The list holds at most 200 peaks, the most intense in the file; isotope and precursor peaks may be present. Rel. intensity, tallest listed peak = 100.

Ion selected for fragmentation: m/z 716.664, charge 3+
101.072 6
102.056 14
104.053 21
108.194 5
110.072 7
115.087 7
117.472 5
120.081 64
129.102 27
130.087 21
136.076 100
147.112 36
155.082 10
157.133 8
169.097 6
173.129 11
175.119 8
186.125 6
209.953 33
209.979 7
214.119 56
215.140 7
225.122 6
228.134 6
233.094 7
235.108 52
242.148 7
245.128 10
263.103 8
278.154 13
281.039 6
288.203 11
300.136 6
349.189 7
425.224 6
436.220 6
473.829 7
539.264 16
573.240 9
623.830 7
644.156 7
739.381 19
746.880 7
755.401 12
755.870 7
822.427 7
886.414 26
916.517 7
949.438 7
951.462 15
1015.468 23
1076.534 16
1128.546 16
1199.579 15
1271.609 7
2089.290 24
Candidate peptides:
  GGVYSEGPMAALEM[Oxidation]SLNFMK: 0.99
Calculated mass: 2146.9737 Da; Share of listed intensity explained: 59%; Bond coverage: 10 of 19; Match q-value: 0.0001; Protein: FMN-dependent NADH:quinone oxidoreductase 1 (azoR1, O35022); Protein positions: 145-164; Precursor neutral mass: 2146.970 Da; Order taken from the database: G1-V3, Y4-A10, S15-L16
Matched peaks: Y immonium at 136.08 | F immonium at 120.08 | b3 at 214.12 | y1 at 147.11 | y1-H2O at 129.10 | y7 at 886.41 | y8 at 1015.47 | y1-NH3 at 130.09 | M immonium at 104.05 | y6 at 739.38 | y4 at 539.26 | y9 at 1128.55 | y8-CH4SO at 951.46 | y10 at 1199.58 | E immonium at 102.06 | y2 at 278.15 | int GP at 155.08 | int PMA at 300.14 | a3 at 186.13 | int LN at 228.13 | y3 at 425.22

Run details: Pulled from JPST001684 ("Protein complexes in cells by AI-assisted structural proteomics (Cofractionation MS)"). The sample analysed here came from Bacillus subtilis subsp. subtilis str. 168. The sample: strain: 168. The protease used was trypsin. Note that the instrument was Q Exactive.